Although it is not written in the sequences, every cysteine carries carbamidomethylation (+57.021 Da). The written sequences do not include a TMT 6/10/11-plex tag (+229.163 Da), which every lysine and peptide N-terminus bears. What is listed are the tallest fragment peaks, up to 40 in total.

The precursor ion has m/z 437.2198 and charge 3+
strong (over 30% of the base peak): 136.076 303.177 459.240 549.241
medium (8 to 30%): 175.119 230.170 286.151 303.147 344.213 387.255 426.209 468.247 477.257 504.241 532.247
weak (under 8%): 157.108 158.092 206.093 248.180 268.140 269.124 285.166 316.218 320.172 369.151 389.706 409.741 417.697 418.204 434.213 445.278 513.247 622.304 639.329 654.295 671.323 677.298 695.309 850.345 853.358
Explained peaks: y1 = 175.119, y2 = 303.177, y3 = 418.204, y4 = 532.247, y6++ = 426.209, b1 = 344.213, b2 = 459.240, b3 = 622.304, b4++ = 389.706, b6++ = 504.241, y1-H2O = 157.108, y1-NH3 = 158.092, y2-H2O = 285.166, y2-NH3 = 286.151, y5-NH3 = 671.323, y6-NH3++ = 417.697, a1 = 316.218, internal-YR = 320.172, internal-YRN = 434.213, internal-DYRN = 549.241, immonium Y = 136.076, whole tag = 230.170
Leading candidate: NDYRNDQR, probability 0.99
Modifications: only the fixed ones
Precursor error: +0.2 ppm
Matched intensity: 79%
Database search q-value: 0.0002
Protein match: TATA-binding protein-associated factor 2N (TAF15, Q92804)
Position in protein: 581-588
Organism: Homo sapiens
Measured neutral mass: 1308.638 Da

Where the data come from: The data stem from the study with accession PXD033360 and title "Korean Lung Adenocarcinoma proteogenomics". Sample source (organism): Homo sapiens. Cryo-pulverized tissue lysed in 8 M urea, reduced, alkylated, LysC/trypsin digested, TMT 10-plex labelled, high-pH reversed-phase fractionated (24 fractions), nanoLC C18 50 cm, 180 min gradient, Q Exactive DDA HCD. Sample details: material: lung tissue; clinical group: never-smoker lung adenocarcinoma without EGFR or ALK alteration; extract: tryptic peptides, high-pH reversed-phase fraction, global proteome; fraction: 9. The digestion used trypsin. Fragmentation was carried out by HCD, with Q Exactive as the instrument.